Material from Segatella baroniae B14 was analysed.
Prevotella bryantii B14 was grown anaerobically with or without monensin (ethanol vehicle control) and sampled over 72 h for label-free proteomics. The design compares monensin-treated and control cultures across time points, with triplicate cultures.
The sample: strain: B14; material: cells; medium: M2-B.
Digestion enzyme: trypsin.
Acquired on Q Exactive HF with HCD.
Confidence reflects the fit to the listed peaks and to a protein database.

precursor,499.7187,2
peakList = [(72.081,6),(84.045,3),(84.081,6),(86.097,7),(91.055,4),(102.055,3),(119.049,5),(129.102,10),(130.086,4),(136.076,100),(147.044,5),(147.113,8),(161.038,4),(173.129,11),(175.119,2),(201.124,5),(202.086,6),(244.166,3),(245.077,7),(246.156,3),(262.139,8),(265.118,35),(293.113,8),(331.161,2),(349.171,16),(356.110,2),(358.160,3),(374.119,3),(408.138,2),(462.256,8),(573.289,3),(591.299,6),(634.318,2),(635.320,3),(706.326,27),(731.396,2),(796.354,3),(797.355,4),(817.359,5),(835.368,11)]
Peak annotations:
mz,ion
147.113,y1
262.139,y2
349.171,y3
462.256,y4
591.299,y5
706.326,y6
835.368,y7
293.113,b2
408.138,b3
129.102,y1-H2O
130.086,y1-NH3
331.161,y3-H2O
573.289,y5-H2O
817.359,y7-H2O
265.118,a2
173.129,internal LS-CO
201.124,internal LS
245.077,internal ED
356.110,internal EDE-H2O
358.160,internal DEL
374.119,internal EDE
84.045,immonium E-H2O
84.081,immonium K-NH3
86.097,immonium L/I
102.055,immonium E
136.076,immonium Y
Call: YEDELSDK
Confidence: very high, 99%
Also possible: nothing close
Modifications: none
Molecular formula: C42H63N9O19
Monoisotopic mass: 997.4240 Da
Taxon: Segatella baroniae
Order taken from the database: none